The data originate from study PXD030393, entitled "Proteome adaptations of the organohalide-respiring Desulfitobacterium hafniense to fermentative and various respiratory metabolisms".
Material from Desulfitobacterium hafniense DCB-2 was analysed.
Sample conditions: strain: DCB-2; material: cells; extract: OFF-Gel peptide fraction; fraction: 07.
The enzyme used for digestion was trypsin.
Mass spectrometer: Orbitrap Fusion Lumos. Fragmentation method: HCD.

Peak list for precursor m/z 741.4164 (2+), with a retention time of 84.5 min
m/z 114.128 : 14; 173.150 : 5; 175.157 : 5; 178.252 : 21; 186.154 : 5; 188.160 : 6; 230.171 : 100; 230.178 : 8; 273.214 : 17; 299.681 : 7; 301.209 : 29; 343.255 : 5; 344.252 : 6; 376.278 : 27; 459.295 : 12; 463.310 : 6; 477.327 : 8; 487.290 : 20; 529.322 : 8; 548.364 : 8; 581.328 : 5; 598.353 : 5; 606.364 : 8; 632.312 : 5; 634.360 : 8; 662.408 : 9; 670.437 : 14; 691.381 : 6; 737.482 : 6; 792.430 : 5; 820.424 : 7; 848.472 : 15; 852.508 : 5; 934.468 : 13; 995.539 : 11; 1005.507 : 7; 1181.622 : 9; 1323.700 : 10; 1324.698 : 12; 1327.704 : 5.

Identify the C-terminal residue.
K, that is, lysine.

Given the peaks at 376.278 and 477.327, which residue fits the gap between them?
It works out to 101.049, which fits threonine (T) (residue mass 101.048).

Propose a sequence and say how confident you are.
[+229.1629]-AWFGENATK[+229.1629], probability 0.99

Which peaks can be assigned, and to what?
* 230.171 = intact tag
* 273.214 = a1
* 301.209 = b1
* 376.278 = y1
* 459.295 = a2
* 477.327 = y2
* 487.290 = b2
* 548.364 = y3
* 606.364 = a3
* 634.360 = b3
* 662.408 = y4
* 691.381 = b4
* 792.430 = a5
* 820.424 = b5
* 848.472 = y6
* 934.468 = b6
* 995.539 = y7
* 1005.507 = b7
* 1181.622 = y8